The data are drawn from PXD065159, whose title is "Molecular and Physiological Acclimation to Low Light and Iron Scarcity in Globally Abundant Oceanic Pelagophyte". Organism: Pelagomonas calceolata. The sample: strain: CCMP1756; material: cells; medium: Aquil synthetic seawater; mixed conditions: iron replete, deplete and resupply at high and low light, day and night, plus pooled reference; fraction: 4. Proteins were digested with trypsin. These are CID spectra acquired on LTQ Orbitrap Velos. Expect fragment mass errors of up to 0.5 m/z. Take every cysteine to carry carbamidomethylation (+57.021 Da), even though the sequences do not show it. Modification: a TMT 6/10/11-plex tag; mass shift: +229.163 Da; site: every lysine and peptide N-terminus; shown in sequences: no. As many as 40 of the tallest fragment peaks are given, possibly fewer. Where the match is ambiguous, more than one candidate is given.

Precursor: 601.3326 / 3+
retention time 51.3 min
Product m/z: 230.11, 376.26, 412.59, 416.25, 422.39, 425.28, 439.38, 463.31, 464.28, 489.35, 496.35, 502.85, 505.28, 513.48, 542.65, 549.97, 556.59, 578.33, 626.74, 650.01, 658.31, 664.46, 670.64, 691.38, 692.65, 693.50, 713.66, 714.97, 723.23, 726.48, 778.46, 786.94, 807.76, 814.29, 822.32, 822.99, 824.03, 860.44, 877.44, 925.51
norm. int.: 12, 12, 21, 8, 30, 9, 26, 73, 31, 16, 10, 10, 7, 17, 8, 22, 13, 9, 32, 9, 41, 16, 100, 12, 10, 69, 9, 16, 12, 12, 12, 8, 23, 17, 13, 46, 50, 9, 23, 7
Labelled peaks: {"376.26": "y1", "463.31": "y2", "578.33": "y3", "691.38": "y4", "778.46": "y5", "925.51": "y6", "877.44": "b5", "439.38": "b5^2", "556.59": "b7^2", "670.64": "b9^2", "713.66": "y10^2 or b10^2", "464.28": "y2 M+1"}
Proposed peptide: FTRNEFSLDSK (confidence 0.99)
Error: -0.9 ppm
Explained intensity: 37%
Backbone bonds with an ion: 6 of 10
Protein: Ras-related protein Rab-11A (PECAL_4P22700, A0A8J2SUF2)
Species: Pelagomonas calceolata
Measured neutral mass: 1800.976 Da
Order not fixed by the main ion series: F1-E5